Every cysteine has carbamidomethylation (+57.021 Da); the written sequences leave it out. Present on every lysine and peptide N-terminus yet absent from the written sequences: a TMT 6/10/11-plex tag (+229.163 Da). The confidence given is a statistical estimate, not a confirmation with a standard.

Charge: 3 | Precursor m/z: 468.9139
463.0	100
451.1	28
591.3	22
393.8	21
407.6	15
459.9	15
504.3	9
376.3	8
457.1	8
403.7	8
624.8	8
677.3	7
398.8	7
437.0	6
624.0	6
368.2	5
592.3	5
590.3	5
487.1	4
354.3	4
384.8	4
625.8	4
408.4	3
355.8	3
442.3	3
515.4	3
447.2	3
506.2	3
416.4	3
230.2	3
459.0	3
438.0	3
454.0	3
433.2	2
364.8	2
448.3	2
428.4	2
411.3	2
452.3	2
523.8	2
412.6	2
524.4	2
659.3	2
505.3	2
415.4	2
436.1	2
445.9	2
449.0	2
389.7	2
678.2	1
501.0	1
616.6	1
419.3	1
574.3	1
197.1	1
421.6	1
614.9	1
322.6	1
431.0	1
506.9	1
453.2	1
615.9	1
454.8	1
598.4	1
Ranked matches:
#1 EACSHSQK: 99%
Mods: only the fixed ones
Monoisotopic mass: 1403.7233 Da
Mass error: -2.4 ppm
Share of listed intensity explained: 54%
Backbone bonds with an ion: 6 of 7
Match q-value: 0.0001
Protein match: Trafficking protein particle complex subunit 8 (Trappc8, F1M9W9)
Protein positions: 1276-1283
Neutral mass: 1403.720 Da
Assigned peaks: {"parent-H2O+++": 463.0, "b6++": 451.1, "y3": 591.3, "b5++": 407.6, "y2": 504.3, "y1": 376.3, "b4": 677.3, "y3 iso1": 592.3, "b3": 590.3, "y4++": 364.8, "y7++": 523.8, "y2 iso1": 505.3, "b4 iso1": 678.2}

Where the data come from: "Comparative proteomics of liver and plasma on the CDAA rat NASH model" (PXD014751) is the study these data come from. The sample was prepared from Rattus norvegicus. The sample: strain: Han Wistar (RjHan:WI); time: 12 weeks on diet; diet: CDAA and CSAA animals mixed in one TMT plex. Enzyme: trypsin. Spectra from Orbitrap Fusion Lumos, fragmentation method CID. Expect fragment mass errors of up to 0.5 m/z.